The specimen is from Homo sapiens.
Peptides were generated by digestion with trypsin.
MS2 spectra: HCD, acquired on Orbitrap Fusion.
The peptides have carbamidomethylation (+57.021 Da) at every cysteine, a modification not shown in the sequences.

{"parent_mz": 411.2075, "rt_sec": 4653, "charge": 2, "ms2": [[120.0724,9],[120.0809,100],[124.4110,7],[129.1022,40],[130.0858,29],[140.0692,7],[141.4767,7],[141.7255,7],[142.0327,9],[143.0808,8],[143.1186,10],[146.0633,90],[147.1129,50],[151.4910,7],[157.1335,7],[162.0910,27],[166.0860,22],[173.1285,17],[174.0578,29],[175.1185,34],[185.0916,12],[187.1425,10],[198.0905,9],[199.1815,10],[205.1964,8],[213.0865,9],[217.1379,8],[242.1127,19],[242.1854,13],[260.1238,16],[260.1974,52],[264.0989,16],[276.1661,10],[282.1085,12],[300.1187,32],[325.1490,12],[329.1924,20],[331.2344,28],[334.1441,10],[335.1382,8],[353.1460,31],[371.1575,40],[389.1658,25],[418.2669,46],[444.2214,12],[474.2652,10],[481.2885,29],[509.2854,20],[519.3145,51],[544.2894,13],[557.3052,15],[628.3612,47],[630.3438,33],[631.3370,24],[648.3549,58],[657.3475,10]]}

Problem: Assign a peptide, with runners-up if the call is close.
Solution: [+42.0106]-METSALK
Est. probability: 0.99
Lower-ranked matches: none close

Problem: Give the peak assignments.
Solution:
ion	m/z
y1-H2O+	129.1022
y1-NH3+	130.0858
a1+	146.0633
y1+	147.1129
b1+	174.0578
internal-TSA-H2O	242.1127
y2-H2O+	242.1854
internal-TSA	260.1238
y2+	260.1974
y3+	331.2344
internal-ETSA	389.1658
y4+	418.2669
y5+	519.3145
y6-H2O+	630.3438
y6-NH3+	631.3370
y6+	648.3549

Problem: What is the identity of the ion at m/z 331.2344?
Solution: mz=331.2344; ion=y3+; description=the last 3 residues (ALK), charge 1+

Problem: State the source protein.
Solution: Replication factor C subunit 5 (RFC5, P40937), residues 1 to 7.